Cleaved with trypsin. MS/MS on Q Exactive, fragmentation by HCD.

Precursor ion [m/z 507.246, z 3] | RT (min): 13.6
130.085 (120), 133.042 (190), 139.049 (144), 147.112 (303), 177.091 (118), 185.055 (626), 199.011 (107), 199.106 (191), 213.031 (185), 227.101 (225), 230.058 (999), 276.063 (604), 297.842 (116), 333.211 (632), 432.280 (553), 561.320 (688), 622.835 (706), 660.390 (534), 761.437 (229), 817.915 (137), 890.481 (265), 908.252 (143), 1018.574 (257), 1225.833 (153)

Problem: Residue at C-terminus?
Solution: Lysine (K).

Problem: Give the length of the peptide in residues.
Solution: Its length is 13 residues.

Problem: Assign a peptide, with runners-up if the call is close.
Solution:
#1 C[Carbamidomethyl]DPEKETVEVSVK [secure, 99%]

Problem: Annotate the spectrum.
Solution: y1-17 130.085, a1 133.042, y1 147.112, int. PE-28 199.106, int. PE 227.101, b2 276.063, y3 333.211, y4 432.280, y5 561.320, y11^2 622.835, y6 660.390, y7 761.437, y8 890.481, y9 1018.574

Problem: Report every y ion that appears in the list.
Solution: y1, y3, y4, y5, y6, y7, y8, y9 and y11.

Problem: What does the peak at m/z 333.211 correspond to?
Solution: At m/z 333.211: y3, corresponding to the last 3 residues (SVK), charge 1+.

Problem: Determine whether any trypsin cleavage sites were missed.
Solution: 1 skipped, after K5.

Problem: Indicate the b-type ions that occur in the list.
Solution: b2.